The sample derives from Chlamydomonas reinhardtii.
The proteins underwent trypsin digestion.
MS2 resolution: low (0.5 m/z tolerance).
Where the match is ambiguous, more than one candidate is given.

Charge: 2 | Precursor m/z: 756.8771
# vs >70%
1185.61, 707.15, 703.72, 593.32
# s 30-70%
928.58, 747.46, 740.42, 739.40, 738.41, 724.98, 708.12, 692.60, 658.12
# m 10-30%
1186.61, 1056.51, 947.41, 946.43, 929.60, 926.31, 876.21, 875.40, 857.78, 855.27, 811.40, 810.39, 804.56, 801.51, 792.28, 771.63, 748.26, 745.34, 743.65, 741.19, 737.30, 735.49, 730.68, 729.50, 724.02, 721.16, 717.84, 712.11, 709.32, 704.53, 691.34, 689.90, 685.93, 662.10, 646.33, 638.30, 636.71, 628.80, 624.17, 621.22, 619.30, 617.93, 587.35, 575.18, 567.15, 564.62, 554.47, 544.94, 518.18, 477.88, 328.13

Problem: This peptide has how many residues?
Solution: 19 residues long.

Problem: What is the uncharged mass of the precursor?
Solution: 1511.740 Da; that is (m/z − 1.00728) times 2.

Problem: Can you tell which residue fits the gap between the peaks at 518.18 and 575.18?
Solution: That is a gap of 57.00, so it matches glycine (G) (residue mass 57.02).

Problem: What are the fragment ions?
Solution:
328.13  b5
518.18  y5
544.94  y13++
567.15  b8
575.18  y6
593.32  y14++
628.80  y15++
638.30  b9
646.33  y7
691.34  b10-H2O
747.46  precursor-H2O++
804.56  y9
810.39  b11
875.40  y10
946.43  y11
947.41  y11 isotope
1185.61  y14
1186.61  y14 isotope

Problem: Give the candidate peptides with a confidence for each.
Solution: GAAGAPAAAATGAGAGSQR
Est. probability: 0.99
Also possible: n/a

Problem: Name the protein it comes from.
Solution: GYF domain-containing protein (CHLRE_09g396326v5, A0A2K3DEK7), residues 844 to 862.